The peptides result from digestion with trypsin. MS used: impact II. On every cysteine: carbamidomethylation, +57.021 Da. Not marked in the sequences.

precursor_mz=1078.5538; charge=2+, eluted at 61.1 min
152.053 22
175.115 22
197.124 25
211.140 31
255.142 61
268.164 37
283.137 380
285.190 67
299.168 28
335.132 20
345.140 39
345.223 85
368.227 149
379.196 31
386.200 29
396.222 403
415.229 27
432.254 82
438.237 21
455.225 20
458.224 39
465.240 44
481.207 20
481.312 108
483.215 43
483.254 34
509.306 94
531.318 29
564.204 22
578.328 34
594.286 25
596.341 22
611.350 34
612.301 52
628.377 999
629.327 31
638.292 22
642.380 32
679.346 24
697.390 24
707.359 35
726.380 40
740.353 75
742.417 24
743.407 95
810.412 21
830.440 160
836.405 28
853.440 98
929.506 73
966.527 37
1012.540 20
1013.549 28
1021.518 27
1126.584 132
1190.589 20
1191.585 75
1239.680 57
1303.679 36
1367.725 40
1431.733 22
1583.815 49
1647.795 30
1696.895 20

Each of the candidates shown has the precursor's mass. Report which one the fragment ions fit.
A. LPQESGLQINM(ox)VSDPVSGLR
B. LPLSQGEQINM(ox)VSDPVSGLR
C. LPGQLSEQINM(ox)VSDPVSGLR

Candidate C.

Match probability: 0.99
Peak assignments:
y3: 345.223
y4: 432.254
y5: 531.318
y6: 628.377
y7: 743.407
y8: 830.440
y9: 929.506
y11: 1190.589
y12: 1303.679
y13: 1431.733
y15: 1647.795
b2: 211.140
b3: 268.164
b4: 396.222
b5: 509.306
b6: 596.341
b8: 853.440
b9: 966.527
y4-NH3: 415.229
y6-NH3: 611.350
y7-NH3: 726.380
y10-CH4SO: 1012.540
y11-CH4SO: 1126.584
y13-CH4SO: 1367.725
y16-CH4SO: 1696.895
b4-NH3: 379.196
b6-H2O: 578.328
b7-H2O: 707.359
b8-NH3: 836.405
a4: 368.227
a5: 481.312
int(PGQ): 283.137
int(SEQ): 345.140
int(GQLS): 386.200
int(QLSE): 458.224
int(PGQLS): 483.254
int(PGQLSE): 612.301